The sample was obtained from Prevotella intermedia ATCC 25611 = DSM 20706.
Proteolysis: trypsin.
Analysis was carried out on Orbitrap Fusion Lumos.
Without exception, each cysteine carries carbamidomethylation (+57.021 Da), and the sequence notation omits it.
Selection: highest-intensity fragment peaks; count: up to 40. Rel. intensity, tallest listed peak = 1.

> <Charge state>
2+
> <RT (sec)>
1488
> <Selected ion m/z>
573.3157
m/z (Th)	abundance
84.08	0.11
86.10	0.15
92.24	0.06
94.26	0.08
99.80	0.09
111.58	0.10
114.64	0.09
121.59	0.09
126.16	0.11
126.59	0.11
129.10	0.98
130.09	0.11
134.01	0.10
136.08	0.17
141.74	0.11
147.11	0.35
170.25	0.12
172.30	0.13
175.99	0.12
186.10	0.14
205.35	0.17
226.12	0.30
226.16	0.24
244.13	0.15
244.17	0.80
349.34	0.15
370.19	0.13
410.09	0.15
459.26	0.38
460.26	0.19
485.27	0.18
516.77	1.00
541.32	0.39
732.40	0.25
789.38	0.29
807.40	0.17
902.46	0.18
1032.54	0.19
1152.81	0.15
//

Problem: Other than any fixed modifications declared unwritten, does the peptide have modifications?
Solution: Yes, namely oxidation on M6.

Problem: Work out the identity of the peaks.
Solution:
- 84.08: immonium K-NH3
- 86.10: immonium L/I
- 129.10: y1-H2O
- 130.09: y1-NH3
- 147.11: y1
- 226.16: y2-H2O
- 244.17: y2
- 459.26: y8(2+)
- 516.77: y9(2+)
- 541.32: precursor-CH4SO(2+)
- 732.40: y6
- 789.38: b7
- 902.46: b8
- 1032.54: y9

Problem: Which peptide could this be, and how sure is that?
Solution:
1. LDGKVM[Oxidation]ELPK, probability 0.99

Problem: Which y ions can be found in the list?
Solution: y1, y2, y6, y8 and y9.

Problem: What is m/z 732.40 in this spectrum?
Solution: The peak at m/z 732.40 is the ion y6, which here means the last 6 residues (VMELPK), charge 1+.

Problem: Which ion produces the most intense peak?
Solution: m/z 516.77 = y9(2+); the last 9 residues (DGKVMELPK), charge 2+.

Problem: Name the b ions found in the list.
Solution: b7 and b8.